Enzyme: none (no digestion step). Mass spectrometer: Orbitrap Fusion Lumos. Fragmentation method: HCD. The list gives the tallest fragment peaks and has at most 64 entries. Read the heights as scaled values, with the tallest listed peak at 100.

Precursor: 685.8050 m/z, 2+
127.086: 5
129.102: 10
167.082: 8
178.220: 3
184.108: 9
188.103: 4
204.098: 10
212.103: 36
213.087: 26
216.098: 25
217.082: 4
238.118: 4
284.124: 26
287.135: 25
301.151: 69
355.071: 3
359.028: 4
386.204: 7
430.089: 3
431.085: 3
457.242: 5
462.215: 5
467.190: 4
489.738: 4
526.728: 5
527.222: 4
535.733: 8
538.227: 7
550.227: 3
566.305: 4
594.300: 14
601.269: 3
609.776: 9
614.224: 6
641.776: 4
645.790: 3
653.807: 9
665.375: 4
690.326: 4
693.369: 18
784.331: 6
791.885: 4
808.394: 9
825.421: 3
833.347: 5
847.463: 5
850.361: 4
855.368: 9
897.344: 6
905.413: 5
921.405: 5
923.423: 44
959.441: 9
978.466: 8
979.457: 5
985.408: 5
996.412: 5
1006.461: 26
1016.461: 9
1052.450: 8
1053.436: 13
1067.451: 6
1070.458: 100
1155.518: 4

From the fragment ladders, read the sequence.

Precursor m/z 685.8050, charge 2+, neutral mass 1369.595 Da.

y ladder, starting at 19.018 for water plus a proton, read from the C-terminus:
y2 204.098: +185.080 = perhaps A + N, or G + Q (order unknown)
y3 301.151: +97.053 = P
y? 985.408: +684.257 = a gap (residues unknown)
y? 1155.518: +170.110 = perhaps A + V, or G + L/I (order unknown)
Going from the last y ion to the whole peptide (MH+): 215.08 = perhaps N + T, or Q + S (order unknown)

Reading from the N-terminal end, the b series starts at a proton (1.007):
b2 216.098: +215.091 = perhaps N + T, or Q + S (order unknown)
b3 287.135: +71.037 = A
b4 386.204: +99.069 = V
b5 457.242: +71.038 = A
b6 594.300: +137.058 = H
b7 693.369: +99.069 = V
b8 808.394: +115.025 = D
b9 923.423: +115.029 = D
b10 1070.458: +147.035 = M(+15.99)
Delta mass, final b ion to full peptide (MH+ minus water): 282.13 = a gap (residues unknown)

From these steps alone: (215.091 Da)AVAHVDDM(+15.99)P(185.080 Da).

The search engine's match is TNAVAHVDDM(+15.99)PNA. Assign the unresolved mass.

215.091 Da is TN, whose residues add up to 215.091.
185.080 Da is NA, whose residues add up to 185.080.
The whole peptide comes to 1369.593 Da, against 1369.595 measured.

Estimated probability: 0.99
Annotated peaks:
int. PN-CO 184.108
a2 188.103
y2 204.098
int. PN 212.103
b2 216.098
y3-NH3 284.124
b3 287.135
y3 301.151
b4 386.204
b5 457.242
b9^2 462.215
int. HVDD 467.190
b10-H2O^2 526.728
b10-NH3^2 527.222
b10^2 535.733
a6 566.305
b6 594.300
p-CH4SO^2 653.807
a7 665.375
b7 693.369
b8 808.394
y8-NH3 897.344
b9-H2O 905.413
y9-CH4SO 921.405
b9 923.423
y9 985.408
b10-CH4SO 1006.461
b10-H2O 1052.450
b10-NH3 1053.436
y10-NH3 1067.451
b10 1070.458
y11 1155.518